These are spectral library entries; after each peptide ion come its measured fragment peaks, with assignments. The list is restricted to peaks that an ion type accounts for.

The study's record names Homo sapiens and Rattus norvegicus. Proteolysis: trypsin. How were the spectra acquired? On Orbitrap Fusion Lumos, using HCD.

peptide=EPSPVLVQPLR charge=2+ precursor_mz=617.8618
157.097 | 5 = PS-CO internal
169.133 | 16 = PV-CO internal
175.119 | 13 = y1
185.092 | 9 = PS internal
197.128 | 12 = PV internal
199.107 | 14 = a2
209.093 | 7 = b2-H2O
226.119 | 5 = QP internal
266.150 | 10 = SPV-H2O internal
284.161 | 14 = SPV internal
296.125 | 6 = b3-H2O
385.256 | 38 = y3
461.298 | 38 = y8²⁺
492.246 | 53 = b5-H2O
495.304 | 7 = y4-H2O
513.315 | 43 = y4
605.329 | 15 = b6-H2O
612.383 | 68 = y5
725.468 | 100 = y6
824.536 | 18 = y7
921.589 | 39 = y8
1008.621 | 29 = y9
Probability: 99%

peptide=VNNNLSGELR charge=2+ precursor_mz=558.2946
175.119 | 18 = y1
197.093 | 7 = b2-NH3
214.118 | 35 = b2
228.133 | 11 = NL internal
229.093 | 9 = NN internal
288.203 | 27 = y2
425.179 | 10 = b4-NH3
474.267 | 38 = y4
555.288 | 9 = b5
561.299 | 100 = y5
674.384 | 36 = y6
788.427 | 29 = y7
885.447 | 14 = y8-NH3
902.469 | 66 = y8
1016.516 | 12 = y9
Probability: 99%